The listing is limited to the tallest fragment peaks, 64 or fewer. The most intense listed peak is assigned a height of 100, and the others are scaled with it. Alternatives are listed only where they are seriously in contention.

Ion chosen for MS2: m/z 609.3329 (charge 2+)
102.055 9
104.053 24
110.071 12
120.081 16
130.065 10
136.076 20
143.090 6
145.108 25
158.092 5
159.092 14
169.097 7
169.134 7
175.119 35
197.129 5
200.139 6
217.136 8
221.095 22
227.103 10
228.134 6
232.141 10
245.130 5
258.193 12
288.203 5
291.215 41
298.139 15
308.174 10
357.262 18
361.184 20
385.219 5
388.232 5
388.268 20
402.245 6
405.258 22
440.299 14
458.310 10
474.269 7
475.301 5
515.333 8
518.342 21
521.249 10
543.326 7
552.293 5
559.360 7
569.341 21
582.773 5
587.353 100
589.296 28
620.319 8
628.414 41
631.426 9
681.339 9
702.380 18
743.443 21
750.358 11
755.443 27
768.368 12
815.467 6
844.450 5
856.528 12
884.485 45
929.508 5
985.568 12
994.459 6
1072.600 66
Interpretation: (itraq4)-LVTEPAEIMA, 99%
Modifications: an iTRAQ 4-plex tag on the N-terminus | Calculated mass: 1216.6495 Da | Mass error: +1.4 ppm | Share of listed intensity explained: 35% | Source protein: Adenylyl cyclase-associated protein 2 (Cap2, Q9CYT6) | Protein positions: 467-476 | Organism: Mus musculus | Observed mass: 1216.651 Da | Stretches of unproven order: P5-A6, M9-A10
Peak identities: b4 (587.353), b7 (884.485), b6 (755.443), cleaved tag (145.108), imm. M (104.053), y2 (221.095), b4-18 (569.341), b2 (357.262), int(EPA) (298.139), b3-18 (440.299), b1 (258.193), b3 (458.310), imm. E (102.055), a4 (559.360)

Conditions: The sample material stems from Mus musculus. Conditions of this sample: material: sperm; itraq mix: Cmtm4 knockout and wild type. Digestion enzyme: trypsin. Instrument for these spectra: Q Exactive.